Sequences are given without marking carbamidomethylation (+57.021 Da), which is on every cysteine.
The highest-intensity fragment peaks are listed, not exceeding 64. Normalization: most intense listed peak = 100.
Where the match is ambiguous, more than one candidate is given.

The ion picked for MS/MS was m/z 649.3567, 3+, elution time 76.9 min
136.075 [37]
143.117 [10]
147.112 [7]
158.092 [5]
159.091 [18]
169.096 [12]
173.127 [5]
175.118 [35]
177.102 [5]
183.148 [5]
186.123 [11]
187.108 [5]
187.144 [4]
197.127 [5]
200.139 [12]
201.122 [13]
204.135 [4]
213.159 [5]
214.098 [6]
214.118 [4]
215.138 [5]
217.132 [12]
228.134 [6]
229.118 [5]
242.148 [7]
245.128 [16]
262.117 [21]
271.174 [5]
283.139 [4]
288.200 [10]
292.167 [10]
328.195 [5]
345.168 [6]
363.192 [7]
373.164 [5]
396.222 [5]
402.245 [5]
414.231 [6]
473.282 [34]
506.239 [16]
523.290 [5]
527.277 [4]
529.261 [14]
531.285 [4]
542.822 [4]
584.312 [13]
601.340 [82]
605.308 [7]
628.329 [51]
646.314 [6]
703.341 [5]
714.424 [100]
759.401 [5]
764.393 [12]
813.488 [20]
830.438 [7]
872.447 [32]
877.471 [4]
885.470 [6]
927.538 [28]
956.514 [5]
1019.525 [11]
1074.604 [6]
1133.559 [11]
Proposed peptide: DGKLDVPFFNVIQANLR
Confidence: 99%
Calculated mass: 1945.0421 Da
Precursor mass error: +3.1 ppm
Source protein: Secreted protein (PHATRDRAFT_34157, B7FUW4)
Taxon: Phaeodactylum tricornutum
Precursor neutral mass: 1945.048 Da
Matched peaks: [(175.118, "y1"), (288.200, "y2"), (402.245, "y3"), (473.282, "y4"), (601.340, "y5"), (714.424, "y6"), (813.488, "y7"), (927.538, "y8"), (1074.604, "y9"), (414.231, "b4"), (529.261, "b5"), (628.329, "b6"), (363.192, "b7++"), (872.447, "b8"), (1019.525, "b9"), (1133.559, "b10"), (158.092, "y1-NH3"), (271.174, "y2-NH3"), (584.312, "y5-NH3"), (283.139, "b3-H2O"), (396.222, "b4-H2O"), (764.393, "b14-NH3++"), (877.471, "b16-H2O++"), (186.123, "int. GK"), (197.127, "int. VP"), (200.139, "int. NL-CO"), (201.122, "int. LD-CO"), (213.159, "int. VI"), (214.118, "int. NV"), (217.132, "int. PF-CO"), (228.134, "int. NL"), (229.118, "int. LD"), (242.148, "int. IQ"), (245.128, "int. PF"), (262.117, "int. FN"), (506.239, "int. PFFN"), (605.308, "int. PFFNV")]

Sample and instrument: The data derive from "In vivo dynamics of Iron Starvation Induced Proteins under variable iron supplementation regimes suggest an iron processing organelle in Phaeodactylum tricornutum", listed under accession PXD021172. The origin of the sample is Phaeodactylum tricornutum. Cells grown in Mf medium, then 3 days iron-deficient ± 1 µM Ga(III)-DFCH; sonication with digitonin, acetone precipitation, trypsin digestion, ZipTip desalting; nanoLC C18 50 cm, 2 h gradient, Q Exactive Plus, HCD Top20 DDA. Digestion of the proteins employed trypsin. Source instrument: Q Exactive Plus.